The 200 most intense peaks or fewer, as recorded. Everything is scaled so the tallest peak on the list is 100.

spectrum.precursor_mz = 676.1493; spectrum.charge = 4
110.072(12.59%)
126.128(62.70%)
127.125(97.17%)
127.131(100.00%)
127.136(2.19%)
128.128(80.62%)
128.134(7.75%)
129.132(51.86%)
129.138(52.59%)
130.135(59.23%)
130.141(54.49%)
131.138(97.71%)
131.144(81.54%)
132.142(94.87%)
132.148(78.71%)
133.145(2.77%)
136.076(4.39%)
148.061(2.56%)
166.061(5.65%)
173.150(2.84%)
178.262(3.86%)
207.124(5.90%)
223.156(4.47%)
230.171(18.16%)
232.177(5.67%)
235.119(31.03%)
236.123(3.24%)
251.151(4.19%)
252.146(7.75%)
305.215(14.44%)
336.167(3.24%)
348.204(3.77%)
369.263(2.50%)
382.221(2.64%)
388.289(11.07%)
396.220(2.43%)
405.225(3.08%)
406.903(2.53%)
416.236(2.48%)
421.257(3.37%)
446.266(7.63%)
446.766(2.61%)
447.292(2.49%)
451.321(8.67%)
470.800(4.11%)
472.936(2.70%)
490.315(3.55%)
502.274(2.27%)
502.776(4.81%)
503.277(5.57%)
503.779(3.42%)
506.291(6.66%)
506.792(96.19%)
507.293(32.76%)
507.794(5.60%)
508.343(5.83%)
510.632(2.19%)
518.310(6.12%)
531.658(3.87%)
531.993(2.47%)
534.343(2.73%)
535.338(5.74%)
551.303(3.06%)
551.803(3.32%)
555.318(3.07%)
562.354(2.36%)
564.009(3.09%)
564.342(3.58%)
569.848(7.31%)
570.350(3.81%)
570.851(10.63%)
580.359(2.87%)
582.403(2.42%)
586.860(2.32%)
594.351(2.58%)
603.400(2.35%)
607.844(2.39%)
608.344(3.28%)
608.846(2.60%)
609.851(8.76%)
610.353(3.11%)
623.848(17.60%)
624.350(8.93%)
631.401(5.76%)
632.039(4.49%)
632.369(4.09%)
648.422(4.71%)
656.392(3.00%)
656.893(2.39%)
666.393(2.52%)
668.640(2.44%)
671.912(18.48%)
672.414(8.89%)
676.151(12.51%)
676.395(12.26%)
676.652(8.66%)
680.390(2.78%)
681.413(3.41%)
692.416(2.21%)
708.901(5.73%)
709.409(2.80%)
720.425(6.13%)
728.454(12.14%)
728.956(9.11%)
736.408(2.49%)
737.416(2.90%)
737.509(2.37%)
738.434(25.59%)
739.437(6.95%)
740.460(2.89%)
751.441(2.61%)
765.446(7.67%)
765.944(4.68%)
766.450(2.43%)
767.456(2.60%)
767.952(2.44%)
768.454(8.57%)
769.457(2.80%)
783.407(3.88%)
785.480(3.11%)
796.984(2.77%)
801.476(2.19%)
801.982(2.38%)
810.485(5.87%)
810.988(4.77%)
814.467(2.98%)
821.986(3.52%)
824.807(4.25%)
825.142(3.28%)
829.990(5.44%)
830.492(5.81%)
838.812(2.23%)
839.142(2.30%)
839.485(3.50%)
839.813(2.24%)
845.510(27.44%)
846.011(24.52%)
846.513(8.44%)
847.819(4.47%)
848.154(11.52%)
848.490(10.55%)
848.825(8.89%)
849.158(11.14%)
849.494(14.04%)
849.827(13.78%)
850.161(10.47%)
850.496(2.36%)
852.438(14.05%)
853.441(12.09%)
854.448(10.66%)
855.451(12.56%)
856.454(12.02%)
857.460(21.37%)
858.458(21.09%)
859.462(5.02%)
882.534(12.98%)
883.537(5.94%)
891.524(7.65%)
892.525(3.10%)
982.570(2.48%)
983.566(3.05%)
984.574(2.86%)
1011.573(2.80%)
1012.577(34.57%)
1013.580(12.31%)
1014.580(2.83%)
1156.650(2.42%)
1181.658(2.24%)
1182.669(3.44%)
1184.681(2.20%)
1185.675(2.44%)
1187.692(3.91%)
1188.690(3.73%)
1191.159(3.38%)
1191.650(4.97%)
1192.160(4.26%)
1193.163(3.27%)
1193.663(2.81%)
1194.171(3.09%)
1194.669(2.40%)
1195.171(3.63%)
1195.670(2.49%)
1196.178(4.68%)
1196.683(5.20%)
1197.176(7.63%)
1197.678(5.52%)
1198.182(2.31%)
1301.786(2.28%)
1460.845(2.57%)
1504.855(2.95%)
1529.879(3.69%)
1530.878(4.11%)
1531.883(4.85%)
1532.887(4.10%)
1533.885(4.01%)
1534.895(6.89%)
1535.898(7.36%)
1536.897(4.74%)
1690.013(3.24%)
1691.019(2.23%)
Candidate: (tmtpro)-K(tmtpro)C(cam)DPHIGLLHR(me2)GTEK(tmtpro), probability 90%
Modifications: a TMTpro tag on the N-terminus, a TMTpro tag on K1, carbamidomethylation on C2, dimethylation on R11 and a TMTpro tag on K15 | Chemical formula: C101[13C]21H204N28[15N]6O31S | Calculated monoisotopic mass: 2700.5679 Da | Precursor mass error: +0.1 ppm
Peak assignments:
  127.13 tag reporter
  131.14 tag reporter
  127.13 tag reporter
  506.79 b3(2+)
  132.14 tag reporter
  131.14 tag reporter
  128.13 tag reporter
  132.15 tag reporter
  126.13 tag reporter
  130.14 tag reporter
  130.14 tag reporter
  129.14 tag reporter
  129.13 tag reporter
  1012.58 b3
  507.29 b3(2+) isotope
  235.12 internal-PH
  845.51 y12(2+)
  738.43 y4
  846.01 y12(2+) isotope
  671.91 y9(2+)
  623.85 b5(2+)
  305.22 cleaved tag
  110.07 immonium H
  676.15 precursor(4+)
  1013.58 b3 isotope
  728.45 y10(2+)
  728.96 y10(2+) isotope
  624.35 b5(2+) isotope
  672.41 y9(2+) isotope
  451.32 y1
  846.51 y12(2+) 2nd isotope
  128.13 tag reporter
  765.45 b8(2+)
  739.44 y4 isotope
  720.43 y4-H2O
  518.31 internal-PHIGL
  207.12 internal-PH-CO
  708.90 b7(2+)
  507.79 b3(2+) 2nd isotope
  1531.88 b8 2nd isotope
  765.94 b8(2+) isotope
  223.16 internal-HI-CO
  251.15 internal-HI
  1530.88 b8 isotope
  1532.89 b8 3rd isotope
  531.66 y11(3+)
  348.20 internal-PHI
  1529.88 b8
  564.34 y12(3+) isotope
  821.99 b9(2+)
  681.41 y3
  421.26 internal-HIGL
  236.12 internal-PH isotope
  1690.01 y12
  564.01 y12(3+)
  405.23 internal-PHIG
  555.32 b4(2+)
  580.36 y2
  1014.58 b3 2nd isotope
  709.41 b7(2+) isotope
  680.39 b6(2+)
  133.15 tag reporter
  796.98 y11(2+)
  472.94 b7(3+)
  369.26 b1(2+)
  416.24 b5(3+)
  531.99 y11(3+) isotope
  766.45 b8(2+) 2nd isotope
  562.35 y2-H2O
  586.86 y7(2+)
  1691.02 y12 isotope
  127.14 tag reporter
  510.63 b8(3+)

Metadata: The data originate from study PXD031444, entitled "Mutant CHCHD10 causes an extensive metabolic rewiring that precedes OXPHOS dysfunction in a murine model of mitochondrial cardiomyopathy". The sample material stems from Mus musculus. Conditions of this sample: material: heart. The peptides come from proteins digested with trypsin. Instrument: Orbitrap Fusion Lumos, HCD.